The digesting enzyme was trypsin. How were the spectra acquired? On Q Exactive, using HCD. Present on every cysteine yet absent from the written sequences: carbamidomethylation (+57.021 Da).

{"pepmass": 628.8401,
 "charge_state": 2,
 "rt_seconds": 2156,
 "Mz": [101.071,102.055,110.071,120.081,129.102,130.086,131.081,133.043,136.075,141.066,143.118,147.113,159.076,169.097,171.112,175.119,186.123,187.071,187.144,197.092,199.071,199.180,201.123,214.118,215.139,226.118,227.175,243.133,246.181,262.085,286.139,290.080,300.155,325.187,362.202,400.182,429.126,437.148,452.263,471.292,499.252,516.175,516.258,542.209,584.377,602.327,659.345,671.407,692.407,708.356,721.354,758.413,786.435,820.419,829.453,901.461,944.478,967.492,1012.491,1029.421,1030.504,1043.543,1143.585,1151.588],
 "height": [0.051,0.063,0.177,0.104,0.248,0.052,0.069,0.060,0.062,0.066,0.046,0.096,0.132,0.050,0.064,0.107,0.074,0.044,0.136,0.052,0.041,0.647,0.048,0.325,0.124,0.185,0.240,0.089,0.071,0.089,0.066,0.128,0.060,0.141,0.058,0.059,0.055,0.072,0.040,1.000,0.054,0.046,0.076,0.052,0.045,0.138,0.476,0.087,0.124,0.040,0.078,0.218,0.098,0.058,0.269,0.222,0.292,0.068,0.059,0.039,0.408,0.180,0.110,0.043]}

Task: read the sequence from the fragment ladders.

With m/z 628.8401 and charge 2+, the precursor has a neutral mass of 1255.666 Da.

y fragments, read from the C-terminus, starting with one water and one proton (19.018):
y1 147.113: +128.095 = K
y2 246.181: +99.068 = V
y4 471.292: +225.111 = a gap, perhaps P + Q
y5 584.377: +113.085 = L/I
y6 671.407: +87.030 = S
y7 786.435: +115.028 = maybe D
y8 901.461: +115.026 = D
y9 1030.504: +129.043 = E
y10 1143.585: +113.081 = L/I
Delta (MH+ - last y): 113.09 = L/I

Together the steps give LLED(115.028 Da)SL(225.111 Da)VK, with each open stretch written as its mass. Mass does not tell L from I, so L stands for either.

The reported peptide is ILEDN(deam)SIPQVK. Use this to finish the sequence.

115.028: N(deam), 115.027 by calculation
225.111: PQ, 225.111 by calculation
Peptide mass: 1255.666 Da (calculated).

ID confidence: firm, 99%
What each peak is: 101.071 (immonium Q) | 102.055 (immonium E) | 129.102 (y1-H2O+) | 130.086 (y1-NH3+) | 147.113 (y1+) | 199.180 (a2+) | 227.175 (b2+) | 246.181 (y2+) | 325.187 (int. PQV) | 471.292 (y4+) | 584.377 (y5+) | 671.407 (y6+) | 786.435 (y7+) | 901.461 (y8+) | 1012.491 (y9-H2O+) | 1030.504 (y9+) | 1143.585 (y10+)